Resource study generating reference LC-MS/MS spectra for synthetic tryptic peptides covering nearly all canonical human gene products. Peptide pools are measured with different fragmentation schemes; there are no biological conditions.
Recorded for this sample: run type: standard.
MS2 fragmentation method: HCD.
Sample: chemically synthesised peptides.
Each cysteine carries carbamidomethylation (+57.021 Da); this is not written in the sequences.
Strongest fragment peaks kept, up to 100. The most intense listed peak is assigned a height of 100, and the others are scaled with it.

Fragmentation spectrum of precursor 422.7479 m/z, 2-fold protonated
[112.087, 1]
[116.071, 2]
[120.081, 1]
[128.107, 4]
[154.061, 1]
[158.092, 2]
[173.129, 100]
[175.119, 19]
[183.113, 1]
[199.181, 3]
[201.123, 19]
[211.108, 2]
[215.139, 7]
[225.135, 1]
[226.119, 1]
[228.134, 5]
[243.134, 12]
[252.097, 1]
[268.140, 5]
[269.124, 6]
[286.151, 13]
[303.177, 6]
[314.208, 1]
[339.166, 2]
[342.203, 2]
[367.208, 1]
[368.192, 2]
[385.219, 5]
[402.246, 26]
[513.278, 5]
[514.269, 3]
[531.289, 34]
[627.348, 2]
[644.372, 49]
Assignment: SLLEVQR
Confidence in the match: 99%
Mods: none | Formula: C36H65N11O12 | Error: -0.2 ppm | Bond coverage: 5 of 6 | Measured neutral mass: 843.481 Da | Order not shown by the fragments: S1-L2
Peak labels:
| m/z | ion |
|---|---|
| 175.119 | y1 |
| 303.177 | y2 |
| 402.246 | y3 |
| 531.289 | y4 |
| 644.372 | y5 |
| 201.123 | b2 |
| 314.208 | b3 |
| 158.092 | y1-NH3 |
| 286.151 | y2-NH3 |
| 385.219 | y3-NH3 |
| 513.278 | y4-H2O |
| 627.348 | y5-NH3 |
| 183.113 | b2-H2O |
| 173.129 | a2 |
| 215.139 | LE-CO internal |
| 228.134 | VQ internal |
| 243.134 | LE internal |
| 342.203 | LEV internal |
| 112.087 | Imm-R-NH3 |